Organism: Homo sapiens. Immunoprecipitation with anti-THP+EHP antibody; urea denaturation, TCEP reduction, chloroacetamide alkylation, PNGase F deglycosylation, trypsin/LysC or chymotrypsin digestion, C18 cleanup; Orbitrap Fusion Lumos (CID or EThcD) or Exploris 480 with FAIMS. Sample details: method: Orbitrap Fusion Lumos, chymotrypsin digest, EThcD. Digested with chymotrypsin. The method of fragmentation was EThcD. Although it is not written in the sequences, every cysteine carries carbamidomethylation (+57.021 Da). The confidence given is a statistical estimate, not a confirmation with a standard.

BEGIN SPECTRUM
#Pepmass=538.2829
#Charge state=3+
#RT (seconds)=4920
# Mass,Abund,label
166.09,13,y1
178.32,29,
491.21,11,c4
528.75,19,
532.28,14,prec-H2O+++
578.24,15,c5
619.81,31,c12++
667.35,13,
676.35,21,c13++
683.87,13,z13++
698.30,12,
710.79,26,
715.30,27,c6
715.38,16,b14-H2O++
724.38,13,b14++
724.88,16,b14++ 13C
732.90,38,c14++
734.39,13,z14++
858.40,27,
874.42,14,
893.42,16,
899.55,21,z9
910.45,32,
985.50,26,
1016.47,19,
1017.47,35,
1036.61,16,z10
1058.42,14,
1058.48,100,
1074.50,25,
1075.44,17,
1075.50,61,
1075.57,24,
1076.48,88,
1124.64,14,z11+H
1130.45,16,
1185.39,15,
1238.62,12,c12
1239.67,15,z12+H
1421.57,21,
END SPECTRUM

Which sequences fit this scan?
ETQDSHKAGPIGILF
Reliability: secure

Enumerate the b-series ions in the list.
b14.